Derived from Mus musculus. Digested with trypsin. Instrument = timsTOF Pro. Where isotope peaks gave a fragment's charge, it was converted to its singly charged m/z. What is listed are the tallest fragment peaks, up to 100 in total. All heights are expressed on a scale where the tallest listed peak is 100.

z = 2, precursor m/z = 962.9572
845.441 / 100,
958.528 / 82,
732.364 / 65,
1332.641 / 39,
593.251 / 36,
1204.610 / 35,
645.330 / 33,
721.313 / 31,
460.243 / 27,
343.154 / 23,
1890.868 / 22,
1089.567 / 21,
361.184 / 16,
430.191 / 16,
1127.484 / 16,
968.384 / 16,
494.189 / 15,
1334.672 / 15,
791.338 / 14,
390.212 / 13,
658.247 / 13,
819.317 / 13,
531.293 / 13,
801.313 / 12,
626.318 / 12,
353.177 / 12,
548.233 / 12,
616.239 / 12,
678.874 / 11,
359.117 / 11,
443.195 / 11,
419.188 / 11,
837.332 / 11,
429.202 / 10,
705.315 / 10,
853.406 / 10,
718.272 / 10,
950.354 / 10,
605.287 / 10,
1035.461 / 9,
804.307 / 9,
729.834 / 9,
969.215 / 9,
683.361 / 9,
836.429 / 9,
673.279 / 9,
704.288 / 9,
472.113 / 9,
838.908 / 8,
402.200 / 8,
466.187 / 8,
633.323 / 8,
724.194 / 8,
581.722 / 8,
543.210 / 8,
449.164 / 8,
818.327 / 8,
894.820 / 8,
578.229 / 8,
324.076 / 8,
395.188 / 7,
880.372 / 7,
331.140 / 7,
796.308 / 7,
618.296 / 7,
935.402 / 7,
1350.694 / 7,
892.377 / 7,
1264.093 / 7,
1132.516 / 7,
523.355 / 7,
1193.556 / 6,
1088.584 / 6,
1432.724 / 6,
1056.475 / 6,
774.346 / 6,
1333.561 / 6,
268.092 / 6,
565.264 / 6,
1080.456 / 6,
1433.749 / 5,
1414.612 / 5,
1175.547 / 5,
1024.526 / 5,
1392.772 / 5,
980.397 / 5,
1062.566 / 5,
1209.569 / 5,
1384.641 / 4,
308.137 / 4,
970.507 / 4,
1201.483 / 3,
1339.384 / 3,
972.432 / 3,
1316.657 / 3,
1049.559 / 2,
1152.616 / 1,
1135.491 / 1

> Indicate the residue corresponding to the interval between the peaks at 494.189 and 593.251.
The step is 99.062; valine (V) has residue mass 99.068 and matches it.

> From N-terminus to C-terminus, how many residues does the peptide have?
It has 17 residues.

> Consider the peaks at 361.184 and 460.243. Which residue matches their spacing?
The gap equals 99.059 and corresponds to valine (V), which has a residue mass of 99.068.

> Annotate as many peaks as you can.
361.184,y3 +ADR
460.243,y4 +V
531.293,y5 +A
645.330,y6 +N
732.364,y7 +S
845.441,y8 +L
958.528,y9 +I
1089.567,y10 +M
1204.610,y11 +D
1332.641,y12 +Q
494.189,b4
593.251,b5 +V
721.313,b6 +Q
1080.456,b9 +DMI
1193.556,b10 +L
704.288,b6-NH3
818.327,b7-H2O
819.317,b7-NH3
950.354,b8-NH3
1175.547,b10-H2O
565.264,a5
430.191,int(SNEV)

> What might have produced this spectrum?
YSNEVQDMILSNAVADR
How sure: very strong
Could also be: -

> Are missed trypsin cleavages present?
No site was missed.

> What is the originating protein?
Stalled ribosome sensor GCN1 (Gcn1, E9PVA8), residues 2505 to 2521.